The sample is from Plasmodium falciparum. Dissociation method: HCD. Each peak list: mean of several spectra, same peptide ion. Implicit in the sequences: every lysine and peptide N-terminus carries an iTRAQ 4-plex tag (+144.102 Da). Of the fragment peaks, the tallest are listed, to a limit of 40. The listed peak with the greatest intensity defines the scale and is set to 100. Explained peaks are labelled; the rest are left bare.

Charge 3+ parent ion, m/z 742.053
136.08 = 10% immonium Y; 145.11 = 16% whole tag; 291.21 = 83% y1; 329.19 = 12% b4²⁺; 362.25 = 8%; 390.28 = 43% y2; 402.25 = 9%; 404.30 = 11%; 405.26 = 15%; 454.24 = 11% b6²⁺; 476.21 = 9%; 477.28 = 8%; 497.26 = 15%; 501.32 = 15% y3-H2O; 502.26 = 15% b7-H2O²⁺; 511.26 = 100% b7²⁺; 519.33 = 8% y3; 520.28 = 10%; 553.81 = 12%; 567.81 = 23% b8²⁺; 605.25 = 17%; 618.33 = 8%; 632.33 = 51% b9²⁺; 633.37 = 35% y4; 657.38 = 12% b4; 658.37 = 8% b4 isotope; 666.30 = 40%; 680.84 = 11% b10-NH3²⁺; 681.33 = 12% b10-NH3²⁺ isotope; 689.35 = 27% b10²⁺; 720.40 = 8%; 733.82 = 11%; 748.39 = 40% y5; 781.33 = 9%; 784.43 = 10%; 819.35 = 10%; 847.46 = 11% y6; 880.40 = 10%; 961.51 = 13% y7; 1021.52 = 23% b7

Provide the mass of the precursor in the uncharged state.
With 1.00728 as the proton mass, (m/z − 1.00728) × 3 = 2223.137 Da.

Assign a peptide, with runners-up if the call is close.
LRNEYSNLENVDNEVK (confidence 0.99)

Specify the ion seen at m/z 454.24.
The identity of the m/z 454.24 peak is b6²⁺: the first 6 residues (LRNEYS), charge 2+.

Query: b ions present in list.
b4, b6, b7, b8, b9 and b10.

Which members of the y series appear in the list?
y1, y2, y3, y4, y5, y6 and y7.